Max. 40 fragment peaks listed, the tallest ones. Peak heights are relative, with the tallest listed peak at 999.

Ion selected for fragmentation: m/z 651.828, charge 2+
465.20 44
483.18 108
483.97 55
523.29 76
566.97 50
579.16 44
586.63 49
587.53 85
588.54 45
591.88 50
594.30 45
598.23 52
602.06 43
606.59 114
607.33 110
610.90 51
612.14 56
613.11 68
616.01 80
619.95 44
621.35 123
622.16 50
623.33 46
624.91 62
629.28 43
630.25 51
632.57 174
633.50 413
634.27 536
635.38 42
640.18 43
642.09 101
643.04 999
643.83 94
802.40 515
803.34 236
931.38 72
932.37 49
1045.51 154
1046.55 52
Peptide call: EKNEPEMAAKR (very strong)
Mods: none; Formula: C53H91N17O19S; Theoretical neutral mass: 1301.6398 Da; Matched intensity: 47%; Source protein: Alpha-2-macroglobulin receptor-associated protein (Lrpap1, P55302); Protein positions: 41-51; Species: Mus musculus; Neutral mass: 1301.641 Da; Order not shown by the fragments: E6-R11
Fragment annotation: 802.40 y7, 931.38 y8, 1045.51 y9, 523.29 y9(2+), 587.53 y10(2+), 598.23 b5, 483.18 b4-H2O, 643.04 parent-H2O(2+), 803.34 y7 iso1, 932.37 y8 iso1, 1046.55 y9 iso1

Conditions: The sample analysed here came from Mus musculus. Recorded for this sample: material: pulmonary artery smooth muscle cells; genotype: BMPR2 mutant, PERK conditional knockout; treatment: hypoxia. The proteins underwent trypsin digestion. Spectra from Orbitrap Fusion ETD. Low-resolution MS/MS; allow 0.5 m/z on fragment masses.